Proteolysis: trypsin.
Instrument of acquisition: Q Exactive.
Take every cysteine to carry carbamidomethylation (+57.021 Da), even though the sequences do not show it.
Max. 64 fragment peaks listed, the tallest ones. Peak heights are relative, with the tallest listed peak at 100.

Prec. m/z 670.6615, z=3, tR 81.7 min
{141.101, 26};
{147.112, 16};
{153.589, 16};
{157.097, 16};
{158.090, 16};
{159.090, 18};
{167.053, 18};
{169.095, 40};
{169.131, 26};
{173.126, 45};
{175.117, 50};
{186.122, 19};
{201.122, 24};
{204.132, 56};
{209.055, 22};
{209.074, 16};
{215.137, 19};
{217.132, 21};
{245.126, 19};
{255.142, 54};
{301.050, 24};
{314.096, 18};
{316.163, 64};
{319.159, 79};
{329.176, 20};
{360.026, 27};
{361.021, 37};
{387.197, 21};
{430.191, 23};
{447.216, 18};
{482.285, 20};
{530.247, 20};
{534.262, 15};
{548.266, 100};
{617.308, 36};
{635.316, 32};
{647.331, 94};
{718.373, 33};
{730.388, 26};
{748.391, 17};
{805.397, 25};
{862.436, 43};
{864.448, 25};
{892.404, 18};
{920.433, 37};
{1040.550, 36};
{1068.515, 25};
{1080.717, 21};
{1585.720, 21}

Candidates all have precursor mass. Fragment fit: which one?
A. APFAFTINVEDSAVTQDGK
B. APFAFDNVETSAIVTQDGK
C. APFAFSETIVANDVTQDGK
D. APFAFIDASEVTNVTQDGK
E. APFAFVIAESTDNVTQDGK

A fits best.

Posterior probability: 0.99
Fragment annotation:
a2	141.101
y1	147.112
b2	169.095
int VT-CO	173.126
y2-H2O	186.122
int VT	201.122
y2	204.132
int TI	215.137
int PF-CO	217.132
int PF	245.126
b3	316.163
y3	319.159
b4	387.197
y4-NH3	430.191
y4	447.216
y5-H2O	530.247
b5	534.262
y5	548.266
b6-H2O	617.308
b6	635.316
y6	647.331
y7	718.373
b7-H2O	730.388
b7	748.391
y8	805.397
b8	862.436
y9	920.433